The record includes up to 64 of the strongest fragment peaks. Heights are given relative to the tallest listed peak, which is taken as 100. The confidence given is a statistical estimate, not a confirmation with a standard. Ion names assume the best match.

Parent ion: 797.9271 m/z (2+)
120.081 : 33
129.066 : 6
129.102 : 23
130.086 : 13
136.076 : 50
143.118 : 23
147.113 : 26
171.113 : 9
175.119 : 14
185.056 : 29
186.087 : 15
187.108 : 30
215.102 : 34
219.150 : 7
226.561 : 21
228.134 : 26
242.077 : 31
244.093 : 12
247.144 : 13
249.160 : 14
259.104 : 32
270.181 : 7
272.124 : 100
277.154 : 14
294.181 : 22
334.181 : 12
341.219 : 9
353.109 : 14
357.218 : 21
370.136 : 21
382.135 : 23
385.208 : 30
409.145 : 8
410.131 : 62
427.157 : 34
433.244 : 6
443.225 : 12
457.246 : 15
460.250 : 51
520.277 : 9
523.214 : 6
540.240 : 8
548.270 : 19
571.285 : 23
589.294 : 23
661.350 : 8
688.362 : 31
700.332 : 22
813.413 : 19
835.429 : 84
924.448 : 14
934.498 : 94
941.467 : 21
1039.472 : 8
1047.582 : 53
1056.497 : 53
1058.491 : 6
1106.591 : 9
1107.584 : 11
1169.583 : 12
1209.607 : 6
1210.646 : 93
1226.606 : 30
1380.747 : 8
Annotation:
175.119	y1
460.250	y4
589.294	y5
688.362	y6
835.429	y7
934.498	y8
1047.582	y9
1210.646	y10
1380.747	y12
215.102	b2
272.124	b3
385.208	b4
548.270	b5
661.350	b6
443.225	y4-NH3
571.285	y5-H2O
187.108	a2
520.277	a5
143.118	int. GI-CO
171.113	int. GI
219.150	int. VF-CO
247.144	int. VF
249.160	int. IY-CO
270.181	int. VGI
277.154	int. IY
433.244	int. VGIY
120.081	Imm-F
136.076	Imm-Y
Putative peptide: DVGIYIVFVEPSTR
Assignment confidence: near certain
Chemical formula: C74H115N17O22
Error: -0.4 ppm
Explained intensity: 56%
Bonds covered: 10 of 13
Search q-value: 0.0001
Protein's organism: Fervidobacterium pennivorans
Precursor neutral mass: 1593.840 Da
Stretches of unproven order: D1-V2, P11-T13

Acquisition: The sample was taken from Fervidobacterium pennivorans DSM 9078. The sample: strain: DSM 9078; genome: CP003260. The digesting enzyme was trypsin. The peptides were measured on Orbitrap Exploris 480.